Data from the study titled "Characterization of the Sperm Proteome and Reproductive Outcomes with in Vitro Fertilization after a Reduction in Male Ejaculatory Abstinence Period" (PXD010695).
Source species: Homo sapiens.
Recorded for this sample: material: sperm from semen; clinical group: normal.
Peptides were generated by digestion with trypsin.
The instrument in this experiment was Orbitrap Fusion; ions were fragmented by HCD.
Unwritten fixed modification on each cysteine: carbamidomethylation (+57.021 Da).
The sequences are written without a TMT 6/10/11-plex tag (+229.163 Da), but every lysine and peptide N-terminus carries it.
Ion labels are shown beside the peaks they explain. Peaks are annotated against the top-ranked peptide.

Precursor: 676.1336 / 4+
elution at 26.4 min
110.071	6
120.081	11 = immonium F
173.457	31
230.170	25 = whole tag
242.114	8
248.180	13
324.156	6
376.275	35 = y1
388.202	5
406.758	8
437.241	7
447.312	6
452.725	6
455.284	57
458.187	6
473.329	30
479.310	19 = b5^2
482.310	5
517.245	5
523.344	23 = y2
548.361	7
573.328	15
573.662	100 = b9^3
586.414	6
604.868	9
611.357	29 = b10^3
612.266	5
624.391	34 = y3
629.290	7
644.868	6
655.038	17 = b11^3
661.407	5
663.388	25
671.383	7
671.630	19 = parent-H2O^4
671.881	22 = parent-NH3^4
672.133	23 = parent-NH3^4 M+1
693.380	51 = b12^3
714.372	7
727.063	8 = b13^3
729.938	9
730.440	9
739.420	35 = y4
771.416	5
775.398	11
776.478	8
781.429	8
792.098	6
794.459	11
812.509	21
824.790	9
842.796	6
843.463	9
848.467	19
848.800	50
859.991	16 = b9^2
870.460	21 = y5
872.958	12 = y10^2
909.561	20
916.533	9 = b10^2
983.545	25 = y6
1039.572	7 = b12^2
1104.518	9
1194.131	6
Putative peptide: VKVGDKECDIMDTFK, probability 99%
PTMs: only the fixed ones; Calculated monoisotopic mass: 2700.5002 Da; Mass error: +1.9 ppm; Explained intensity: 51%; Bonds covered: 7 of 14; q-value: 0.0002; Observed mass: 2700.505 Da